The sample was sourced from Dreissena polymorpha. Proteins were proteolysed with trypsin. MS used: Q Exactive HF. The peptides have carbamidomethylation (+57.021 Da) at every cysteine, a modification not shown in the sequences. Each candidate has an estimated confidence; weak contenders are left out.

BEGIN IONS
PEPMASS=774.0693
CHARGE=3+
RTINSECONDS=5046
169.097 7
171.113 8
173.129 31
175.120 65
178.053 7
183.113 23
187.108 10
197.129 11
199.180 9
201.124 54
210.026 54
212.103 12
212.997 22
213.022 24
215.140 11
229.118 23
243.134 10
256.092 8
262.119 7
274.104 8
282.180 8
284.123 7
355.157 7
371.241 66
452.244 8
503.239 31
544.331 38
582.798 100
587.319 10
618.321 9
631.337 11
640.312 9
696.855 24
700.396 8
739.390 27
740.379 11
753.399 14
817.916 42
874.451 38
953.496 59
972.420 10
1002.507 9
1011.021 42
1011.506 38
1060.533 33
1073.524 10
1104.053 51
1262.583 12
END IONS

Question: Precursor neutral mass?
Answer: The expression (m/z − 1.00728) × 3 evaluates to 2319.186 Da.

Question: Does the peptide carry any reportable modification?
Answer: No.

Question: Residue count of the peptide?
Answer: Its length is 20 residues.

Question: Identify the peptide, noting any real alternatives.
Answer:
1. ISVDSALELLDFNFPDRNVR (99%)

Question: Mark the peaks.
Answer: 169.097: int SV-H2O; 173.129: a2; 175.120: y1; 183.113: b2-H2O; 187.108: int SV; 201.124: b2; 215.140: int LE-CO; 229.118: int LD; 243.134: int LE; 256.092: int DSA-H2O; 262.119: int FN; 274.104: int DSA; 282.180: b3-H2O; 452.244: y7++; 544.331: y4; 582.798: y9++; 640.312: y10++; 696.855: y11++; 739.390: y6-NH3; 753.399: y12++; 817.916: y13++; 874.451: y14++; 953.496: y16++; 1002.507: y17-NH3++; 1060.533: y18++; 1104.053: y19++; 1262.583: y10-NH3

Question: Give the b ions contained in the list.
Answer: b2.